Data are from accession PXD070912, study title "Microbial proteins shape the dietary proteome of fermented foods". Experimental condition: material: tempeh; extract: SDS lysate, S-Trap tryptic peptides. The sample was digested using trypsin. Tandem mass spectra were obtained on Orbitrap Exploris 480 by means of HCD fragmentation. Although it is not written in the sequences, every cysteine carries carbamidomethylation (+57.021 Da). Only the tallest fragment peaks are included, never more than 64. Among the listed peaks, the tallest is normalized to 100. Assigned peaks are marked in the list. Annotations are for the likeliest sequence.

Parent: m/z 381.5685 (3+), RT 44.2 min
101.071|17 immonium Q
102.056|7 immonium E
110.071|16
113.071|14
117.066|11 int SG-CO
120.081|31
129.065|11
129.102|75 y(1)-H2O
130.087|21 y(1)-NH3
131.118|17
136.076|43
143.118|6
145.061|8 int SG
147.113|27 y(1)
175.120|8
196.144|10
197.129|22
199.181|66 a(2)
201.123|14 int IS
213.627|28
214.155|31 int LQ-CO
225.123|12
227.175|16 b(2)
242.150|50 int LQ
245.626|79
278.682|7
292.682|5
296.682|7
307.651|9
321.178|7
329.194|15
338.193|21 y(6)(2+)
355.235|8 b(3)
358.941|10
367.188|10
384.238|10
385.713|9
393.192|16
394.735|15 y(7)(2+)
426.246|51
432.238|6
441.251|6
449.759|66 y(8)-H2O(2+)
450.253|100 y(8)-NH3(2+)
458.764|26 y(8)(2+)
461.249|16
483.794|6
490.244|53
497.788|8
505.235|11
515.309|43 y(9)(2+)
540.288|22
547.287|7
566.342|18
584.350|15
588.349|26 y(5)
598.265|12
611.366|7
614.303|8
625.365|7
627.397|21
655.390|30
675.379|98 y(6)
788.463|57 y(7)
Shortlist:
#1 ILQISGERVK (confidence 0.99)
Modified residues: none | Molecular formula: C50H91N15O15 | Mass error: +1.5 ppm | Matched intensity: 53% | Cleavages seen: 6 of 9 | Measured neutral mass: 1141.684 Da
Probably mixed in: GGLRVTAPAM(ox)R, 3+, precursor 382.21. Ions: y(1) at 175.120; b(4) at 384.238; y(3) at 393.192; y(4) at 490.244; b(6) at 584.350; b(7) at 655.390